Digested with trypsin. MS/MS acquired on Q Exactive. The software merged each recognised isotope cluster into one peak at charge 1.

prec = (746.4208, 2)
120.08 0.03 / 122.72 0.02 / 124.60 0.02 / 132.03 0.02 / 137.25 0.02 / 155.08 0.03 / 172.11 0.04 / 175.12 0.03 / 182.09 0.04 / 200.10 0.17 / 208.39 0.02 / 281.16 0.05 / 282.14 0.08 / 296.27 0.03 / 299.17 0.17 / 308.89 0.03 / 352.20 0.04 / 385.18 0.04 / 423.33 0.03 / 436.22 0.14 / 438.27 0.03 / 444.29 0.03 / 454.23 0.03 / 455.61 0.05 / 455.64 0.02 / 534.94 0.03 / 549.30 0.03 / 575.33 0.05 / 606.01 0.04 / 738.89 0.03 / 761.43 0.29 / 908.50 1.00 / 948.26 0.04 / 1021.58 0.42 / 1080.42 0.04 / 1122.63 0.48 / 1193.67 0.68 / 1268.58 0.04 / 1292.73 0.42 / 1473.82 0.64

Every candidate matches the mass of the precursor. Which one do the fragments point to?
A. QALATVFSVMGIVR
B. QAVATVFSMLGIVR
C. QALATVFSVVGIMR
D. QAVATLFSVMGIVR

Answer: D
For the b and y ions, the match counts are 7 for A, 8 for B, 6 for C and 11 for D.

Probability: 0.99
Matched peaks: 175.12: y1, 444.29: y4, 575.33: y5, 761.43: y7, 908.50: y8, 1021.58: y9, 1122.63: y10, 1193.67: y11, 1292.73: y12, 200.10: b2, 299.17: b3, 182.09: b2-H2O, 281.16: b3-H2O, 282.14: b3-NH3, 352.20: b4-H2O, 454.23: b5-NH3, 172.11: a2, 120.08: immonium F